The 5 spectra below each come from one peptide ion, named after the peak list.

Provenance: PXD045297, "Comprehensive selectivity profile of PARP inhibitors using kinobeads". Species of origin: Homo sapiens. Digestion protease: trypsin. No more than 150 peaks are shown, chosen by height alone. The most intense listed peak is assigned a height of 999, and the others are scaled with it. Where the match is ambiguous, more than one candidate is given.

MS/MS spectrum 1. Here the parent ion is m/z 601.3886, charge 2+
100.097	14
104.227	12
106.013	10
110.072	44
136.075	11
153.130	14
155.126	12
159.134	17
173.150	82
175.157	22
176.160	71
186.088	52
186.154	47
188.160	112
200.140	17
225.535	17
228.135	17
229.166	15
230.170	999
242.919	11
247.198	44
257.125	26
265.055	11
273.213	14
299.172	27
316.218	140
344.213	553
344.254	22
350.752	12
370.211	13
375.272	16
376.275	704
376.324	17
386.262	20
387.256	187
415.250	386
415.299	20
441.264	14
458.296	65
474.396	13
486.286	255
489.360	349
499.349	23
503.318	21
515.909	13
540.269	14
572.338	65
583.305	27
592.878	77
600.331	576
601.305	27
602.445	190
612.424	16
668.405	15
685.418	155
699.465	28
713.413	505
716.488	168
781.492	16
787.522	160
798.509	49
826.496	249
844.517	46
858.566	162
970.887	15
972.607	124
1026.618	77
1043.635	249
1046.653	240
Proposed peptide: (+229.16)-NAANLIK(+229.16)
ID confidence: good
Elemental formula: C48[13C]8H98N12[15N]2O14
Precursor mass error: +2.5 ppm
Protein match: cGMP-dependent protein kinase 1 (PRKG1, Q13976)
Fragment ions:
intact tag 230.17
y1 376.28
b1 344.21
b5 713.41
b2 415.25
y2 489.36
b3 486.29
b6 826.50
a2 387.26
y4 716.49
y6 858.57
y5 787.52
a5 685.42
a1 316.22
prec-NH3++ 592.88
a3 458.30
int AN 186.09
a6 798.51
y4-NH3 699.47
b4-NH3 583.31
int ANL 299.17
int AAN 257.13
int NL 228.14
int NL-CO 200.14
int AANL 370.21

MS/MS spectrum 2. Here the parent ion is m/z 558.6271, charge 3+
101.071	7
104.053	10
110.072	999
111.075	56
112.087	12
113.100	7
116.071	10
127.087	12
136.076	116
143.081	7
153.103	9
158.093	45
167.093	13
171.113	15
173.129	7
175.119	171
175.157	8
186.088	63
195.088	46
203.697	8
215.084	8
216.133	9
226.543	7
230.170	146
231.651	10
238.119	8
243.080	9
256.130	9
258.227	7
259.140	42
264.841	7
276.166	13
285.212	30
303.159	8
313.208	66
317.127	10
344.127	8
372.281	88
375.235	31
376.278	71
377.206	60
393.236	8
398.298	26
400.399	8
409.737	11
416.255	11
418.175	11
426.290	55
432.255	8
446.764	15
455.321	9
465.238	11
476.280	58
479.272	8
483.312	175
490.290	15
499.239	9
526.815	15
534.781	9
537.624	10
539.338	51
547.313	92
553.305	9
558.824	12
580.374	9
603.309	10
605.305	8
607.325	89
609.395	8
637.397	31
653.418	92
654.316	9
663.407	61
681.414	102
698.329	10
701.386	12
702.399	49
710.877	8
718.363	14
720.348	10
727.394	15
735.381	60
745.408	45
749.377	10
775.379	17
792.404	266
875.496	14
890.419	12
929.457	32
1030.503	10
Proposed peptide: (+229.16)-M(+15.99)IGPTHGQMTVTR
ID confidence: firm
Elemental formula: C67[13C]4H121N20[15N]O21S2
Precursor mass error: +0.2 ppm
Protein match: Tyrosine-protein kinase JAK1 (JAK1, P23458)
Fragment ions:
immonium H 110.07
y7 792.40
b3-CH4SO 483.31
y1 175.12
intact tag 230.17
b5-CH4SO 681.41
b3 547.31
y5 607.33
int GQ 186.09
b1 377.21
y6 735.38
y4 476.28
immonium H 13C 111.08
b2-CH4SO 426.29
int HG 195.09
y1-NH3 158.09
b5 745.41
y2-NH3 259.14
y8 929.46
y3 375.24
y7-NH3 775.38
b2 490.29
int IG 171.11
b5-H2O 727.39
b7-CH4SO 875.50
y2 276.17
int HG-CO 167.09
immonium R-NH3 112.09
y8++ 465.24
int GQMT 418.18
immonium M 104.05
int GQM 317.13
y9 1030.50
int GPT 256.13
int GPT-H2O 238.12
immonium Q 101.07

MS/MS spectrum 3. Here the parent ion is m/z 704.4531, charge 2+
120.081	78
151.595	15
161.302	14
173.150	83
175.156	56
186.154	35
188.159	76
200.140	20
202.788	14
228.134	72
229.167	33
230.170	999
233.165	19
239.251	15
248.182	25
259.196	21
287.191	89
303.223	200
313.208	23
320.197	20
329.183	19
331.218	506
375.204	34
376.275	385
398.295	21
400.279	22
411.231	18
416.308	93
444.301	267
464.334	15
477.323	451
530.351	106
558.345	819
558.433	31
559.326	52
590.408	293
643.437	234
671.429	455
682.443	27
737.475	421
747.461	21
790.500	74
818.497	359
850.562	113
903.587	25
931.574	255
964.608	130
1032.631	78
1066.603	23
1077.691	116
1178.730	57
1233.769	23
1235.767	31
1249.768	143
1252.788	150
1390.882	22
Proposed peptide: (+229.16)-TLNIFLTK(+229.16)
ID confidence: firm
Elemental formula: C61[13C]8H116N12[15N]2O16
Precursor mass error: +1.0 ppm
Protein match: Serine/threonine-protein kinase Nek9 (NEK9, Q8TD19)
Fragment ions:
intact tag 230.17
b3 558.35
b1 331.22
b4 671.43
y2 477.32
y4 737.48
y1 376.28
b5 818.50
y3 590.41
b2 444.30
b6 931.57
a4 643.44
a1 303.22
y6 964.61
y7 1077.69
y5 850.56
a3 530.35
a2 416.31
immonium F 120.08
b7 1032.63
a5 790.50
int LN 228.13
int NIF 375.20
a6 903.59
int LN-CO 200.14

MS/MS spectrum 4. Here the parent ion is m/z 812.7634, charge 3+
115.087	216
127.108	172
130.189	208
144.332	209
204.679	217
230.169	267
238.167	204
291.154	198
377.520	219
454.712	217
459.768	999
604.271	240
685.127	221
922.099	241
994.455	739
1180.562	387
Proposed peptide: (+229.16)-DK(+229.16)TDLPQSVVYQNEEGR
ID confidence: good
Elemental formula: C99[13C]8H172N26[15N]2O36
Precursor mass error: -0.6 ppm
Protein match: Centrosomal protein of 192 kDa (CEP192, Q8TEP8)
Fragment ions:
b4++ 459.77
y8 994.46
y10 1180.56
intact tag 230.17
y5 604.27

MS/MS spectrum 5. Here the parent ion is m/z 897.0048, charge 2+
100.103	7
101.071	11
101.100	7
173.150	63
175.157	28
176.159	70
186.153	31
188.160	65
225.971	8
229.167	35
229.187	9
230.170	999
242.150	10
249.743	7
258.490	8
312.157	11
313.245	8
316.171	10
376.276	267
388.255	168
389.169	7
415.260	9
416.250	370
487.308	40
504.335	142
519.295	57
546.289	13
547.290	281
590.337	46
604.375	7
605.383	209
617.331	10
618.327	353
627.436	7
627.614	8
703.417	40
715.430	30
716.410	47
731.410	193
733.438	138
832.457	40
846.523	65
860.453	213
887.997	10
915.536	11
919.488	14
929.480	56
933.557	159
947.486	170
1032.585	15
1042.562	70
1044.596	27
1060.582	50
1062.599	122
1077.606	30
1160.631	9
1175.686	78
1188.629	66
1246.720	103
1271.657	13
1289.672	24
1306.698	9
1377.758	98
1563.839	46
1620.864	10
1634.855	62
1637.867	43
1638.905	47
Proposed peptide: (+229.16)-WMALESLQTQK(+229.16)
ID confidence: firm
Elemental formula: C75[13C]8H135N17[15N]2O22S
Precursor mass error: -0.5 ppm
Protein match: Hepatocyte growth factor receptor (MET, P08581)
Fragment ions:
intact tag 230.17
b1 416.25
b3 618.33
b2 547.29
y1 376.28
b5 860.45
y3 605.38
b4 731.41
b6 947.49
a1 388.26
y6 933.56
y2 504.34
y4 733.44
y7 1062.60
y9 1246.72
y10 1377.76
y8 1175.69
b7-H2O 1042.56
b8 1188.63
y5 846.52
a2 519.30
b6-H2O 929.48
y4-NH3 716.41
a3 590.34
a4 703.42
a5 832.46
y2-NH3 487.31
y4-H2O 715.43
y7-H2O 1044.60
b9 1289.67
a6 919.49
b9-H2O 1271.66
immonium Q 101.07
prec-H2O++ 888.00
int MAL 316.17
int LQ 242.15
a8 1160.63